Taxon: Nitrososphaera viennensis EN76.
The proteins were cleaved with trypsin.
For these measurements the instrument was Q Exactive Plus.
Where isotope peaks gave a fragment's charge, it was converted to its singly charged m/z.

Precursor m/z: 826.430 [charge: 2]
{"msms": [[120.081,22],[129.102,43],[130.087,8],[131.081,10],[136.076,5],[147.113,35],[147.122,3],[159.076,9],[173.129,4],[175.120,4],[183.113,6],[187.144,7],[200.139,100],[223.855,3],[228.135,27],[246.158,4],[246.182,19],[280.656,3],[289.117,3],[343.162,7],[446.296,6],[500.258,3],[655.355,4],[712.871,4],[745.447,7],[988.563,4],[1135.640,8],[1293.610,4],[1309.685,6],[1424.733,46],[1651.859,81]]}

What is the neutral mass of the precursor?
The value is 1650.845 Da, the product of (m/z − 1.00728) and 2.

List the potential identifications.
NIDSSFDKAVESIVK [99%]

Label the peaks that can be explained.
147.113 = y(1) | 246.182 = y(2) | 446.296 = y(4) | 745.447 = y(7) | 988.563 = y(9) | 1135.640 = y(10) | 655.355 = y(12)²⁺ | 1424.733 = y(13) | 712.871 = y(13)²⁺ | 228.135 = b(2) | 343.162 = b(3) | 1293.610 = b(12) | 129.102 = y(1)-H2O | 130.087 = y(1)-NH3 | 200.139 = a(2) | 1651.859 = precursor | 120.081 = imm F